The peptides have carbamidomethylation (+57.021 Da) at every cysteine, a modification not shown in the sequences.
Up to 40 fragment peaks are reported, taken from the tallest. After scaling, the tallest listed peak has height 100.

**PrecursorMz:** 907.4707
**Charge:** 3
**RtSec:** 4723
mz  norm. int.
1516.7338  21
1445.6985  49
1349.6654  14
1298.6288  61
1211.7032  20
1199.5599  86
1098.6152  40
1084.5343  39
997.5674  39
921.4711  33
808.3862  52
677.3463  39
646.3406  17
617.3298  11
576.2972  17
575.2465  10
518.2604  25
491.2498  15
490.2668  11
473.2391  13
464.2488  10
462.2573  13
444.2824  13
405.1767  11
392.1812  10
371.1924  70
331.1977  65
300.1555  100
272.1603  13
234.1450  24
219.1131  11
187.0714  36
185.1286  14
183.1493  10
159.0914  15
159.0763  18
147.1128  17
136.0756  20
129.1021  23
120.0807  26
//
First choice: SALQNAASIAAM[Oxidation]LLTTECLVSDIPSK [90%]
Molecular formula: C115H198N30O41S2; Precursor error: +4.8 ppm; Bonds covered: 8 of 25
Explained peaks: y1-H2O = 129.1021; y1 = 147.1128; b2 = 159.0763; y2 = 234.1450; b3 = 272.1603; y3 = 331.1977; y4 = 444.2824; y6 = 646.3406; y12 = 1349.6654
Likely interfering peptide: DALAFVDYLMTNDISK (2+), giving b2 = 187.0714; b3 = 300.1555; b4 = 371.1924; y4 = 462.2573; b5 = 518.2604; y5 = 576.2972; b6 = 617.3298; y6 = 677.3463; y7 = 808.3862; y8 = 921.4711; y9 = 1084.5343; y10 = 1199.5599; y11 = 1298.6288; y12 = 1445.6985; y13 = 1516.7338

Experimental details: Digestion was done with trypsin. Acquisition details: instrument Orbitrap Exploris 480, fragmentation HCD.